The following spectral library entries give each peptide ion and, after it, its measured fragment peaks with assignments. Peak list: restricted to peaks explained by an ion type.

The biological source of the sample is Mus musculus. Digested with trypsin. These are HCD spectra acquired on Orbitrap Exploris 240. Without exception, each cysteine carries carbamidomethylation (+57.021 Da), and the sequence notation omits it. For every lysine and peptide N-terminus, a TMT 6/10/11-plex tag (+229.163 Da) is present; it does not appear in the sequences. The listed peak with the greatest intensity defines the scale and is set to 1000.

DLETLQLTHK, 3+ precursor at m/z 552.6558
110.07, 286 = imm(H)
187.14, 34 = internal TL-28
197.13, 25 = internal TL-18
214.15, 27 = internal LQ-28
215.14, 31 = internal TL
230.17, 290 = cleaved tag
239.11, 49 = internal TH
242.15, 40 = internal LQ
257.17, 309 = y2(2+)
298.69, 20 = y3-18(2+)
307.69, 93 = y3(2+)
345.19, 122 = b1
376.27, 598 = y1
419.75, 40 = y5-17(2+)
430.28, 40 = a2
458.27, 192 = b2
495.32, 20 = y2-18
513.33, 544 = y2
559.32, 66 = a3
587.31, 610 = b3
596.36, 36 = y3-18
614.37, 465 = y3
660.37, 126 = a4
670.35, 365 = b4-18
688.36, 1000 = b4
709.44, 27 = y4-18
727.45, 205 = y4
773.45, 126 = a5
783.43, 120 = b5-18
801.44, 435 = b5
837.50, 21 = y5-18
838.48, 73 = y5-17
855.51, 47 = y5
901.50, 76 = a6
929.50, 333 = b6
1042.58, 39 = b7
1125.62, 21 = b8-18
Confidence in the match: 0.99